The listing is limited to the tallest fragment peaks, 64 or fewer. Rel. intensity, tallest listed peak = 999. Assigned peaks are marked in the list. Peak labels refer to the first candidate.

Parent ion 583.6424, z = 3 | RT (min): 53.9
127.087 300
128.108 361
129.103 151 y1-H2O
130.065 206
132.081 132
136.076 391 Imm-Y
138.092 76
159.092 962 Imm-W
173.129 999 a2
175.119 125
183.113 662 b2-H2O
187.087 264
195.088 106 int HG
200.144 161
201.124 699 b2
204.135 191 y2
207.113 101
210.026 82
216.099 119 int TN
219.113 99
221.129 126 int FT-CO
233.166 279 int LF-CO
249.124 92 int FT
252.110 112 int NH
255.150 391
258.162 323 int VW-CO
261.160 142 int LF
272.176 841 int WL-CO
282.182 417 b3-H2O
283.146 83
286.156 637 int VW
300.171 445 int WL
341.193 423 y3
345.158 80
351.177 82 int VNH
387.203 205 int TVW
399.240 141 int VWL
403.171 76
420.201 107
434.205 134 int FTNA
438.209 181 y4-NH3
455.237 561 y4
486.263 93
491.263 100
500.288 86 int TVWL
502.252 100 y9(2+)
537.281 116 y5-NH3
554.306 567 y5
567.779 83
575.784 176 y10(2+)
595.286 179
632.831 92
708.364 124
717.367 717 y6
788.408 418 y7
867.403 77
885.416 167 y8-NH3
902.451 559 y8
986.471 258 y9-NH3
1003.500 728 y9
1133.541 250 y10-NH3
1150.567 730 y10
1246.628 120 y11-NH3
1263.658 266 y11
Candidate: VTVWLFTNAYVNHGK
How sure: high, 99%
Also possible: none close
Precursor mass error: +0.4 ppm; Intensity explained: 81%; Backbone bonds with an ion: 11 of 14; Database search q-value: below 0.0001

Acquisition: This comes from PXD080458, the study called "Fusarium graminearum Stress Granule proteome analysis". The sample originates from Fusarium graminearum. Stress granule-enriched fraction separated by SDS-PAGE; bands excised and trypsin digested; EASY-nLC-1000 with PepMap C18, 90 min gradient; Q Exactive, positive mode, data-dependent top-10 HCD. Conditions of this sample: extract: stress granule-enriched fraction. Peptides were generated by digestion with trypsin. Which instrument? Q Exactive.